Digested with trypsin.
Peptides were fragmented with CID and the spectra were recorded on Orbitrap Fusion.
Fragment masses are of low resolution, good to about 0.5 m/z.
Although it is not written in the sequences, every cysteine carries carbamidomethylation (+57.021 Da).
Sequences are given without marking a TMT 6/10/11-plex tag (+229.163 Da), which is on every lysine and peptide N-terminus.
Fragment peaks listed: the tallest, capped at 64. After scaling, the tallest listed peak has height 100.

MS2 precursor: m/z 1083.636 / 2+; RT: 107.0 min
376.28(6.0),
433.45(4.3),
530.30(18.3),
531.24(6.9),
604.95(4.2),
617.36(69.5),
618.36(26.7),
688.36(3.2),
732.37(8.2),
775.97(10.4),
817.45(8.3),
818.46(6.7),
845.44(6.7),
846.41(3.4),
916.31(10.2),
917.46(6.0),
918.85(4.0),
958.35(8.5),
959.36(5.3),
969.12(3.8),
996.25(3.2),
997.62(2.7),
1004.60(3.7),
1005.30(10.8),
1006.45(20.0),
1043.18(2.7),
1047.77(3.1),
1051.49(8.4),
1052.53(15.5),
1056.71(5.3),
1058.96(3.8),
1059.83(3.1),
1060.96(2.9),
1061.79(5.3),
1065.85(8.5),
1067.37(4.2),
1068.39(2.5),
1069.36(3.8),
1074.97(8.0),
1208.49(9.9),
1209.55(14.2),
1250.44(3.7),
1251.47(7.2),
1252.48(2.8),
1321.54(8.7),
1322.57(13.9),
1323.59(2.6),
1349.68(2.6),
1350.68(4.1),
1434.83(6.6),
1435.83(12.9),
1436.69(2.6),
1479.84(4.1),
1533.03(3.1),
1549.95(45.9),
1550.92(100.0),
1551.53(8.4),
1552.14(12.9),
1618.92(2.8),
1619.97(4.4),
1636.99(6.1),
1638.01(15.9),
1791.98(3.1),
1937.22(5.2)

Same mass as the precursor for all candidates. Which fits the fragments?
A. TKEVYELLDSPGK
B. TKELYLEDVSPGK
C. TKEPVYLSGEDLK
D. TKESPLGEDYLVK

A
The matched b and y ions number 19 for A, 11 for B, 6 for C and 7 for D.

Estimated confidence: confident, 99%
Explained peaks: 376.28 y1; 433.45 y2; 530.30 y3; 531.24 y3 isotope; 617.36 y4; 618.36 y4 isotope; 688.36 b2; 732.37 y5; 817.45 b3; 845.44 y6; 846.41 y6 isotope; 916.31 b4; 917.46 b4 isotope; 958.35 y7; 959.36 y7 isotope; 1051.49 a5; 1208.49 b6; 1250.44 y9; 1321.54 b7; 1349.68 y10; 1434.83 b8; 1549.95 b9; 1618.92 b10-H2O; 1619.97 b10-NH3; 1636.99 b10